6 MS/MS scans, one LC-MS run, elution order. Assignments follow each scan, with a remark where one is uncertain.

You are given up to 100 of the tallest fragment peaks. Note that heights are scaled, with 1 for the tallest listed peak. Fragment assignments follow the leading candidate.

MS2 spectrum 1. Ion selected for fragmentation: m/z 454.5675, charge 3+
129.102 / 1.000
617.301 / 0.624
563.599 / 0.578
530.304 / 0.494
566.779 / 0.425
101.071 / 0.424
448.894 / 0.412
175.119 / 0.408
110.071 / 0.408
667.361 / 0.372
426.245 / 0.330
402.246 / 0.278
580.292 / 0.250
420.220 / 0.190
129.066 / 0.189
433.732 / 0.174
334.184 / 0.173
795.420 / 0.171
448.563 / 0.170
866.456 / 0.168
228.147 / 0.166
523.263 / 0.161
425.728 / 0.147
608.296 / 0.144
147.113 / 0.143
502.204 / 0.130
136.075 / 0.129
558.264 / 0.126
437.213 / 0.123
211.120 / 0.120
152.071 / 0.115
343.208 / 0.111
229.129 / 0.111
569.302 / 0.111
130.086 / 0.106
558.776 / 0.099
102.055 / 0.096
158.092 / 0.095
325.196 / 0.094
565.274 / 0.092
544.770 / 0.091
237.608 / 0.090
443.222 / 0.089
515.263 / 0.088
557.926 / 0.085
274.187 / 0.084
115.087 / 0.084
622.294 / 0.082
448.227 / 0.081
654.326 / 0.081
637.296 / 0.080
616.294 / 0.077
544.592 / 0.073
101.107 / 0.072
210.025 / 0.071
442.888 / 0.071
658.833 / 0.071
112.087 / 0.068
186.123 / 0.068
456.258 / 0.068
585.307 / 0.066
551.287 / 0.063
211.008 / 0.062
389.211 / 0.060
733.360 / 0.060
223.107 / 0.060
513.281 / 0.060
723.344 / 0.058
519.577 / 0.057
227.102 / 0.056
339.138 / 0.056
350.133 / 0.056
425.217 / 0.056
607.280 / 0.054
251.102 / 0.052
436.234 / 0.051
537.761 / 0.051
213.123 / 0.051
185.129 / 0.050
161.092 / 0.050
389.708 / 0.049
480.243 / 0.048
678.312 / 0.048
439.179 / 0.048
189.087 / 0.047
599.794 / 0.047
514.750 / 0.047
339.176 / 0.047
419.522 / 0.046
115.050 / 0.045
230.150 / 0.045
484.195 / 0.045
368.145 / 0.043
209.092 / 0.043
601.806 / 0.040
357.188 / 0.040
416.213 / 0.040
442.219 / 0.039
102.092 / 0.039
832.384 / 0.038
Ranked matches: none found

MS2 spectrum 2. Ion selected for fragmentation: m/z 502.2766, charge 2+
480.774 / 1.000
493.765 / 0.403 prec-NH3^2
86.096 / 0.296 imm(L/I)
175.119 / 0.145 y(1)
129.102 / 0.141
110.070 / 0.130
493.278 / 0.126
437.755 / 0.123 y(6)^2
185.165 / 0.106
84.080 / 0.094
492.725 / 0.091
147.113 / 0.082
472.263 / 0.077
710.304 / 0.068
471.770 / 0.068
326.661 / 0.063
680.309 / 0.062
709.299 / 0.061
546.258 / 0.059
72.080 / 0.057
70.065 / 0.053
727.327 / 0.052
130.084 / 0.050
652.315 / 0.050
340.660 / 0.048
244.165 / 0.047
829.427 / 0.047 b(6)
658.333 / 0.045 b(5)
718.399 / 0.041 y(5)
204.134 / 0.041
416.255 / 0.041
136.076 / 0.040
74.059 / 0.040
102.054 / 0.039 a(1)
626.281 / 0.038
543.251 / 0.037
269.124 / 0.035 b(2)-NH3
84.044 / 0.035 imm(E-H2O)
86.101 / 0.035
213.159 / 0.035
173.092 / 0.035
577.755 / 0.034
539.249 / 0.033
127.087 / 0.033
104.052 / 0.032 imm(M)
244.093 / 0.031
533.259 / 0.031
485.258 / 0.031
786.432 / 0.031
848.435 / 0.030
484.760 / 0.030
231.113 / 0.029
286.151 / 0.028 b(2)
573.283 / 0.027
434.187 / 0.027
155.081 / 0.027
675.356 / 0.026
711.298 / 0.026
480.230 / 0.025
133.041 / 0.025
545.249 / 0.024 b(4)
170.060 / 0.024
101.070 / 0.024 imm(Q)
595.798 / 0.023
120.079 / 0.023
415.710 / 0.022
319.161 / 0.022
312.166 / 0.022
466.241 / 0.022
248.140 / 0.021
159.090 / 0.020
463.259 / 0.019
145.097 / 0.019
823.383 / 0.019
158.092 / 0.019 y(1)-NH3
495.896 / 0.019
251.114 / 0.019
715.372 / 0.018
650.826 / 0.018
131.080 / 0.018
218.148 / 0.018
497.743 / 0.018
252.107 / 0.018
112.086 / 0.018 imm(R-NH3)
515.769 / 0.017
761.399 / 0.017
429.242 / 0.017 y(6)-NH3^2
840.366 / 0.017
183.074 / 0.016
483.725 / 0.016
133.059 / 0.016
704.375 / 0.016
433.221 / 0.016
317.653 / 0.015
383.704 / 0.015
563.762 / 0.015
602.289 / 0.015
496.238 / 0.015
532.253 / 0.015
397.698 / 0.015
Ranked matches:
1) ERMQIK(+43.01)R [tentative, 60%]
2) something else [tentative, 40%]

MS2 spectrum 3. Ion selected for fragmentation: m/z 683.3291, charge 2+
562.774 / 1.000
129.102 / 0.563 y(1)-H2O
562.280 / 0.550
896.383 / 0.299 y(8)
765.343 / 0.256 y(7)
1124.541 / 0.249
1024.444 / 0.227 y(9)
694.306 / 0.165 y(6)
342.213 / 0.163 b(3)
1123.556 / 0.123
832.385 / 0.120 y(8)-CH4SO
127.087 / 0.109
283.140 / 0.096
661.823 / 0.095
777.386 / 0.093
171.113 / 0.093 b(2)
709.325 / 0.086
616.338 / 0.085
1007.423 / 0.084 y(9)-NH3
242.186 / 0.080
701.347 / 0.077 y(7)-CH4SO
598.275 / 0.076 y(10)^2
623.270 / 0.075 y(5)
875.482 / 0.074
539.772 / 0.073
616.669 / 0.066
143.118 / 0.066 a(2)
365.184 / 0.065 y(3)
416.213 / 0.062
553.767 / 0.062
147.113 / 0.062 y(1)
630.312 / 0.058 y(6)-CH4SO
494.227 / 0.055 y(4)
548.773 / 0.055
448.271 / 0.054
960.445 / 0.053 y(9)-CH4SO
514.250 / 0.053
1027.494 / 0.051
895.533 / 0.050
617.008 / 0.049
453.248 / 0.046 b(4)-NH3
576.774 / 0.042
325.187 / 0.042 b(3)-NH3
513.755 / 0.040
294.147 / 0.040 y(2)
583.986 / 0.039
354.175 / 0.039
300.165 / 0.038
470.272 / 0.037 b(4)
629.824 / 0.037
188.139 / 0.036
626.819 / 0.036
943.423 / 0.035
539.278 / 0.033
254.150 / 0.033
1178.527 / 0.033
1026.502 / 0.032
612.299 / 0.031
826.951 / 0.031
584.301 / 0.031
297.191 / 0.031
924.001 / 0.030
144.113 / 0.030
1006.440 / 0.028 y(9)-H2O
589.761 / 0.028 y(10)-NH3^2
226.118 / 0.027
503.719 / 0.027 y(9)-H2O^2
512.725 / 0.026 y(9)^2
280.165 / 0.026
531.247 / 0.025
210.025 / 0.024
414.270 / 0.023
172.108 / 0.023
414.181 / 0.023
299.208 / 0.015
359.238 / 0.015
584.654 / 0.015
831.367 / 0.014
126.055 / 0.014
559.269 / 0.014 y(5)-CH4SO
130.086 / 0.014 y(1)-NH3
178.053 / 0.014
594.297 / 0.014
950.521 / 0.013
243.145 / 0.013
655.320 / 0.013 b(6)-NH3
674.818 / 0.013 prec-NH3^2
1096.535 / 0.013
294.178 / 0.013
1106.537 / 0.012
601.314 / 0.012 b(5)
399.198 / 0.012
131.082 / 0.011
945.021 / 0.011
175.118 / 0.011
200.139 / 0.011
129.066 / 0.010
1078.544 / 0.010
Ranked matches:
1) VAK(+43.01)QMAAEEAM(+15.99)K [good, 90%]
Mods: carbamylation on K3 and oxidation on M11; Cleavages seen: 10 of 11; Source protein: Double-stranded RNA-specific adenosine deaminase (ADAR, P55265); Location: 667-678; Stretches of unproven order: V1-A2

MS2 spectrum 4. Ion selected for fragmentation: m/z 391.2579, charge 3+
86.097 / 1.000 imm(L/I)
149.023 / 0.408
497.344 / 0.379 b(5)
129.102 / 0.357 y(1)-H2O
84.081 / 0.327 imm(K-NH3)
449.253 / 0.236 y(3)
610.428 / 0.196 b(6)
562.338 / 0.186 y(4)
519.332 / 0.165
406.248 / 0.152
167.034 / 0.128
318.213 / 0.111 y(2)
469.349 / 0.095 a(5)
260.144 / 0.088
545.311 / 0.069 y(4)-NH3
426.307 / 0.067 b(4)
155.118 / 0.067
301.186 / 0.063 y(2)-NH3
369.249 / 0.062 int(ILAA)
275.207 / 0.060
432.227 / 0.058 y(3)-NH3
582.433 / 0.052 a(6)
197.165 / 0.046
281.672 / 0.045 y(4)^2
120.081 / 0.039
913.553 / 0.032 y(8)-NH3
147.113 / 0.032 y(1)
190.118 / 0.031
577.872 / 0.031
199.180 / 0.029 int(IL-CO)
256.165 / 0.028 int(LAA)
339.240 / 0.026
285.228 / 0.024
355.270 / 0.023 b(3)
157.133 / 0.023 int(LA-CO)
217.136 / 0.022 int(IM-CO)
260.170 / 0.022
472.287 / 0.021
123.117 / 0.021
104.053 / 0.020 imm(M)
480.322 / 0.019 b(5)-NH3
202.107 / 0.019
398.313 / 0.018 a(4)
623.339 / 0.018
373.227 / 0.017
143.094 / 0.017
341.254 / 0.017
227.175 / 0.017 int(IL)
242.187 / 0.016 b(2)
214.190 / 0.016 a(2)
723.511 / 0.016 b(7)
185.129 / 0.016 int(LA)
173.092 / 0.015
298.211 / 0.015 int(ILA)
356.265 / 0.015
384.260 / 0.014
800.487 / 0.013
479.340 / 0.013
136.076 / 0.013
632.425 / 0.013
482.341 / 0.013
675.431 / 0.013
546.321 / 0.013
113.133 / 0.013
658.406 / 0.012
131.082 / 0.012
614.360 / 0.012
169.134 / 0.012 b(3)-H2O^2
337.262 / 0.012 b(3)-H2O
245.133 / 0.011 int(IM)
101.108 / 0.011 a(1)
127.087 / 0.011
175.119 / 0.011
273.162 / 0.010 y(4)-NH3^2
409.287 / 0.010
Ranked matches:
1) KILAAIIMK(+43.01)K [tentative, 45%]
2) KILAAIIMKK(+43.01) [tentative, 45%]
Too few site-determining ions to place the modification firmly.
Source protein: Double-stranded RNA-specific adenosine deaminase (ADAR, P55265); Location: 867-876

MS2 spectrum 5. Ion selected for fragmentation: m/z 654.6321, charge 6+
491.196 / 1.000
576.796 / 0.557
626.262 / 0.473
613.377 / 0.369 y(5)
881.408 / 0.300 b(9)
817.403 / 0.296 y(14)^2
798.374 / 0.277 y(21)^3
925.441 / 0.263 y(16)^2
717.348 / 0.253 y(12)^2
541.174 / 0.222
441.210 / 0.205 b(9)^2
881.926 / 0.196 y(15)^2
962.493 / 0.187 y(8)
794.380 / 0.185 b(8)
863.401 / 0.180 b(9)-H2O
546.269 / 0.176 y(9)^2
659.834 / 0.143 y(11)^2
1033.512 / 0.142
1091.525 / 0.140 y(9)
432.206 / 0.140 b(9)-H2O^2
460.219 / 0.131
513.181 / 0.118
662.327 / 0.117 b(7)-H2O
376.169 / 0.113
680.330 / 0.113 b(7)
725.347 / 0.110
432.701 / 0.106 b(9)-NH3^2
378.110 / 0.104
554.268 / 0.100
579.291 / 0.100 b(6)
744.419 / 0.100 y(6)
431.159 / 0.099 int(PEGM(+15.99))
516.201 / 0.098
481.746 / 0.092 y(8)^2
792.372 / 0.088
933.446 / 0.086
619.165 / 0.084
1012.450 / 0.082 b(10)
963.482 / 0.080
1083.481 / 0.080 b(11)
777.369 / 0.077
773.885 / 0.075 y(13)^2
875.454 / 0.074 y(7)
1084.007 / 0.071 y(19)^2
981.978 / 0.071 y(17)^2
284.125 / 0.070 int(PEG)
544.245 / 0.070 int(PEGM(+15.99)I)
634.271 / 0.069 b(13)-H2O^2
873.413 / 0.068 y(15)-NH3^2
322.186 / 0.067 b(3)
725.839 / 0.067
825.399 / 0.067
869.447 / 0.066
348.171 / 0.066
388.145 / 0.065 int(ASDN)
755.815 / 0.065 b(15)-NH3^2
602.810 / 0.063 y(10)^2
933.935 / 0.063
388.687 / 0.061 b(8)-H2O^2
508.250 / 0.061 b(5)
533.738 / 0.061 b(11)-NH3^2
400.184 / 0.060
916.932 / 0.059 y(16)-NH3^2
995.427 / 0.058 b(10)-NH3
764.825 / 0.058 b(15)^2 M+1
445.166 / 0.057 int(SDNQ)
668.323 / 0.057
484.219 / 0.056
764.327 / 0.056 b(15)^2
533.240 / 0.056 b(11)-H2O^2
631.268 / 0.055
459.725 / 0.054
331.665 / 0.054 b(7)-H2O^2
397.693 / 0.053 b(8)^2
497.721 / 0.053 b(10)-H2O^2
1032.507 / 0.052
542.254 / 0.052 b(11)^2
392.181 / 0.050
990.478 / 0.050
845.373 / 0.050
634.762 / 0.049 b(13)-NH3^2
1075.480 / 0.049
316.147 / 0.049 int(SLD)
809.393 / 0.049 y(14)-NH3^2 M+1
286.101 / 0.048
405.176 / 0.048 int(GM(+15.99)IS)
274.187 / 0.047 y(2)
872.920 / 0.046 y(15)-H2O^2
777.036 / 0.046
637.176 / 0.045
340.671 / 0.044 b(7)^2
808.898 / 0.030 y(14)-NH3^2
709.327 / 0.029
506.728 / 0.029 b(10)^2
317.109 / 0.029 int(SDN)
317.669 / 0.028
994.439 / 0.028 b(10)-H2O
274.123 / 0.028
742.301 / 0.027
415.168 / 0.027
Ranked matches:
1) ALHGEATNSMASDNQPEGM(+15.99)ISESLDNLESMMPNKVR isolated at M+3 [fair, 65%]
2) ALHGEATNSMASDN(+0.98)QPEGM(+15.99)ISESLDNLESMMPNKVR isolated at M+2 [speculative, 25%]
3) ALHGEATNSMASDNQ(+0.98)PEGM(+15.99)ISESLDNLESMMPNKVR isolated at M+2 [speculative, 5%]
A deamidated peptide is hard to tell from a heavier isotope of the unmodified one.
Source protein: Double-stranded RNA-specific adenosine deaminase (ADAR, P55265); Location: 679-714

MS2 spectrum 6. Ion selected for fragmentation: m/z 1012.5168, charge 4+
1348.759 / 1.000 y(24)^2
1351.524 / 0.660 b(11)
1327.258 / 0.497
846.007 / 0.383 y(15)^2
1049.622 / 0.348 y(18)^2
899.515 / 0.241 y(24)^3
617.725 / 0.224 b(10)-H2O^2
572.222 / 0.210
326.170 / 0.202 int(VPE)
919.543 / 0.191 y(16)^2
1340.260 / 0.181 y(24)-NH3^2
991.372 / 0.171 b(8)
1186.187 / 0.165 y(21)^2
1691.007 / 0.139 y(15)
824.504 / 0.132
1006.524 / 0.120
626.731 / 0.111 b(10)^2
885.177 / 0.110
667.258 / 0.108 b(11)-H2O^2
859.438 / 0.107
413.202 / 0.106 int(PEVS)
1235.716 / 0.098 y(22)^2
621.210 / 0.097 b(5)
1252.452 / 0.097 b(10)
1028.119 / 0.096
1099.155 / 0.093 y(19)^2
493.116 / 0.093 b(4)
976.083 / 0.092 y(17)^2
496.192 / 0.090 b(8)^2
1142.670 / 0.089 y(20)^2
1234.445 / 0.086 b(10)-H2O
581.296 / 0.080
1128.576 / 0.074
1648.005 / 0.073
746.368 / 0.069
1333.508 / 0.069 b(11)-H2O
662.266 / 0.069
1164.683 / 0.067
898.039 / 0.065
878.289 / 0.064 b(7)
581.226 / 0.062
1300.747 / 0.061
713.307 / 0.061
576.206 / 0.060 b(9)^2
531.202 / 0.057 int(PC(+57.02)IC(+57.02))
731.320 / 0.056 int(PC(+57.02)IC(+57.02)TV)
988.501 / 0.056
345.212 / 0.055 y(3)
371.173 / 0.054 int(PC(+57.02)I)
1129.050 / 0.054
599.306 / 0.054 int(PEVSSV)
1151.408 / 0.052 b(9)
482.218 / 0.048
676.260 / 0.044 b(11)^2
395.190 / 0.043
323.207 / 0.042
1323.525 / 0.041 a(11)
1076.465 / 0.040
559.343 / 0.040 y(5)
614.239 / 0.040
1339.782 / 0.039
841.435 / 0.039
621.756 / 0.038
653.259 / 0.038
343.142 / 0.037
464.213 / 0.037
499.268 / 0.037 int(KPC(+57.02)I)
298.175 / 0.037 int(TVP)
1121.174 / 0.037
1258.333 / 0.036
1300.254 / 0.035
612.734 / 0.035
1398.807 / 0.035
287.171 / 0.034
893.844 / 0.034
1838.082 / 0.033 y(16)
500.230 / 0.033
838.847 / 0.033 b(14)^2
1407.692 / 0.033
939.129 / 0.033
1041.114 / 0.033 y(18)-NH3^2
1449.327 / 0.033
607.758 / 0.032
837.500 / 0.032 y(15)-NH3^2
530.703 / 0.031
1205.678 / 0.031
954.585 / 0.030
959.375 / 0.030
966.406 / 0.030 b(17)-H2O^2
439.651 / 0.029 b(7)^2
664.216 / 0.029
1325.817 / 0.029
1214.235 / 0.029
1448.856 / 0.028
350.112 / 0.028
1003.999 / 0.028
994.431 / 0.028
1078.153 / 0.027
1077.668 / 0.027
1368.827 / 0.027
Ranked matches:
1) DC(+57.02)GC(+57.02)KPC(+57.02)IC(+57.02)TVPEVSSVFIFPPK(+43.01)PKDVLTITLTPK [tentative, 55%]
2) DC(+57.02)GC(+57.02)KPC(+57.02)IC(+57.02)TVPEVSSVFIFPPKPK(+43.01)DVLTITLTPK [speculative, 25%]
3) something else [speculative, 20%]
Too few site-determining ions to place the modification firmly.

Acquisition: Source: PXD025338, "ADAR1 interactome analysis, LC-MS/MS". Taxonomy: Homo sapiens. Sample details: strain: HEK-293T; material: cells. The proteins were cleaved with trypsin. Instrument: Q Exactive, HCD.